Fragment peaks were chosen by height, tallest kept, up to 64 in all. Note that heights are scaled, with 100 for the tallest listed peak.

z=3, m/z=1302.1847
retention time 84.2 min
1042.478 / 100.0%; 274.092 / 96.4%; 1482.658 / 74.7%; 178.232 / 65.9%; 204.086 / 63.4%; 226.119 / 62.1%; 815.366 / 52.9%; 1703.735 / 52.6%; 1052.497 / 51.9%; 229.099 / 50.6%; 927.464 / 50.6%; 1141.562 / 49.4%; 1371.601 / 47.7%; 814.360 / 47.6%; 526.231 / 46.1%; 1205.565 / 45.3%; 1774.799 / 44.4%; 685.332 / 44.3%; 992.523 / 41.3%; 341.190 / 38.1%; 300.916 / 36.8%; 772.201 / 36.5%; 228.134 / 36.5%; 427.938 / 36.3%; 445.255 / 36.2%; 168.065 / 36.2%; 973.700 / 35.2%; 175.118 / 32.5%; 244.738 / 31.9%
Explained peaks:
341.19,y3
685.33,y6
814.36,y7
927.46,y8
1042.48,y9
1141.56,y10
1371.60,y12
1703.74,y15
1774.80,y16
526.23,b5
1482.66,y13-NH3
815.37,y14-NH3^2
226.12,int PQ
228.13,int LGG
229.10,int PM
Matches:
- GPQQDS(ph)DS(ph)DDGEALGGNPMVAGFQDDVDIEDQTHGK	very likely
Theoretical neutral mass: 3903.5092 Da | Share of listed intensity explained: 55% | Backbone bonds with an ion: 10 of 35 | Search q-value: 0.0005 | Taxon: Mus musculus | Neutral mass: 3903.532 Da | Order taken from the database: G1-D5, S6-V20, G22-Q24, D31-T33, H34-K36

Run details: This sample is of Mus musculus origin. Proteins were cut into peptides with trypsin. Instrument: Orbitrap Fusion Lumos, HCD.